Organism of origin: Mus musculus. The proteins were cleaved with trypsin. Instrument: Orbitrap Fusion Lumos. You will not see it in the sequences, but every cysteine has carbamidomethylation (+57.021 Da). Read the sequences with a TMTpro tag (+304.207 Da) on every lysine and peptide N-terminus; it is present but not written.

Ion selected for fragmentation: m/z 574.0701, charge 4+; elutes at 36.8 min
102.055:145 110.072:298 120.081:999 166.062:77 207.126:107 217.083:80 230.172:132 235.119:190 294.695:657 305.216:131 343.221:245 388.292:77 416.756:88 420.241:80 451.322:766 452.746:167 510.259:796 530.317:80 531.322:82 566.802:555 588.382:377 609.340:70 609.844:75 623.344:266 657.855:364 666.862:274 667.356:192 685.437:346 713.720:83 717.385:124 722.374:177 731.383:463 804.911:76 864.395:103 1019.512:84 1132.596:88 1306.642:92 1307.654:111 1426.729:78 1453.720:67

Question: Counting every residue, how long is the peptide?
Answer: It contains 14 residues.

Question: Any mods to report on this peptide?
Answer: The answer is no.

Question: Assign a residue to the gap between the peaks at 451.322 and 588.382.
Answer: Gap: 137.060 | Match: histidine (H) | Residue mass: 137.059

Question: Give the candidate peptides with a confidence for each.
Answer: {"DRVNDDLISEFPHK": "99%"}

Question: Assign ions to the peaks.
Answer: 120.08 -> immonium F | 510.26 -> b6++ | 451.32 -> y1 | 294.70 -> y2++ | 566.80 -> b7++ | 731.38 -> b10++ | 588.38 -> y2 | 657.86 -> b9-H2O++ | 685.44 -> y3 | 110.07 -> immonium H | 666.86 -> b9++ | 623.34 -> b8++ | 343.22 -> y3++ | 235.12 -> int. PH | 722.37 -> b10-H2O++ | 452.75 -> b5++ | 102.06 -> immonium E | 305.22 -> cleaved tag | 207.13 -> int. PH-CO | 1132.60 -> b7 | 416.76 -> y4++ | 1019.51 -> b6 | 420.24 -> b1 | 217.08 -> int. SE | 804.91 -> b11++